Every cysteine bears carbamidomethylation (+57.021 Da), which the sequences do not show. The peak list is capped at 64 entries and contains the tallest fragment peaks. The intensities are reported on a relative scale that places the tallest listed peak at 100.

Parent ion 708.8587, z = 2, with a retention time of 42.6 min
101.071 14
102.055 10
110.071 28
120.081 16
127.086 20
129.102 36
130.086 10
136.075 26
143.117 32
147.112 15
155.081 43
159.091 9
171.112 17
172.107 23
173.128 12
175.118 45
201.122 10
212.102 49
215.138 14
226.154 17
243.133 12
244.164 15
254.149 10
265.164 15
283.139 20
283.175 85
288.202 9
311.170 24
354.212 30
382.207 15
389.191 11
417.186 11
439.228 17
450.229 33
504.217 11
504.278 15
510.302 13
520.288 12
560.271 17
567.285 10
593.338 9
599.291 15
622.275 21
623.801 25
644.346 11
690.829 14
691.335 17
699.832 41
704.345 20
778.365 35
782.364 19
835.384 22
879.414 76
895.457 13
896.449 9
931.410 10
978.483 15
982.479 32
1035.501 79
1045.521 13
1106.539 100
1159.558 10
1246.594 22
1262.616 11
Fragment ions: y1 175.118, y3 439.228, y4 567.285, y5 704.345, y6 835.384, y8 1045.521, y10 1159.558, y11 1246.594, y11^2 623.801, b2 171.112, b10 978.483, a2 143.117, internal-GGP 212.102, immonium Q 101.071, immonium H 110.071, immonium Y 136.075
ID: AVSGGPIMHQYTR (confidence 99%)
PTMs: none
Molecular formula: C61H97N19O18S
Monoisotopic mass: 1415.6980 Da
Bonds covered: 8 of 12
Order not fixed by the main ion series: A1-V2, P6-I7, Y11-T12

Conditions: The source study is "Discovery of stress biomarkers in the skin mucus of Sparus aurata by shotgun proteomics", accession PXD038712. The sample analysed here came from Sparus aurata. Conditions of this sample: material: skin mucus; treatment: hypoxia. Protease used: trypsin. MS instrument: Q Exactive.